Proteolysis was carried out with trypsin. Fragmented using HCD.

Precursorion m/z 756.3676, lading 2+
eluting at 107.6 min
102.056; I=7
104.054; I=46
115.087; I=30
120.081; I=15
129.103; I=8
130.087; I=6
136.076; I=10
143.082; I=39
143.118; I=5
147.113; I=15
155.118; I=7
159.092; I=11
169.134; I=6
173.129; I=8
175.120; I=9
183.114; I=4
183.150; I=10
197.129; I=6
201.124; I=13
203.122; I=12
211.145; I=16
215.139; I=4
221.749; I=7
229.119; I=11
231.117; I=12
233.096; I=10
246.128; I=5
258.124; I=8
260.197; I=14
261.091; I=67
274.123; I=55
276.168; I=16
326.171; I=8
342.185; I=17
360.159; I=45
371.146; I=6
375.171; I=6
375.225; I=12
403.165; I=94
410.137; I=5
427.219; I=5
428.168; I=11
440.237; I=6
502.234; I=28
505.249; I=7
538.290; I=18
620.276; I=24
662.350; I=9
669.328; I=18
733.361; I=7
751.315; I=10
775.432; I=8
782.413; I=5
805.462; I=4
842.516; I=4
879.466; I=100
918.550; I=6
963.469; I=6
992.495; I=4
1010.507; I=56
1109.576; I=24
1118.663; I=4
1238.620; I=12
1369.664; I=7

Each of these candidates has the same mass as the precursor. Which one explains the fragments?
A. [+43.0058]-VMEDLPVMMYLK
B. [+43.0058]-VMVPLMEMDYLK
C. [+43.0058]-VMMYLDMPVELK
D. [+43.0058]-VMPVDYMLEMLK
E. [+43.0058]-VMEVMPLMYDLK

Candidate E: [+43.0058]-VMEVMPLMYDLK. Matched b and y ions stand at 8 for A, 8 for B, 6 for C, 6 for D and 16 for E.

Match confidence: 0.99
Marked peaks:
| m/z | ion |
|---|---|
| 147.11 | y1 |
| 260.20 | y2 |
| 375.23 | y3 |
| 538.29 | y4 |
| 669.33 | y5 |
| 782.41 | y6 |
| 879.47 | y7 |
| 440.24 | y7 2+ |
| 1010.51 | y8 |
| 1109.58 | y9 |
| 1238.62 | y10 |
| 1369.66 | y11 |
| 143.08 | b1 |
| 274.12 | b2 |
| 403.17 | b3 |
| 502.23 | b4 |
| 129.10 | y1-H2O |
| 130.09 | y1-NH3 |
| 992.50 | y8-H2O |
| 115.09 | a1 |
| 246.13 | a2 |
| 375.17 | a3 |
| 183.15 | int PL-CO |
| 201.12 | int EV-CO |
| 203.12 | int VM-CO |
| 211.15 | int PL |
| 229.12 | int EV |
| 231.12 | int VM |
| 233.10 | int ME-CO |
| 261.09 | int ME |
| 342.19 | int MPL |
| 360.16 | int MEV |
| 410.14 | int MYD |
| 505.25 | int PLMY |
| 620.28 | int PLMYD |
| 733.36 | int PLMYDL |
| 102.06 | E immonium |
| 104.05 | M immonium |
| 136.08 | Y immonium |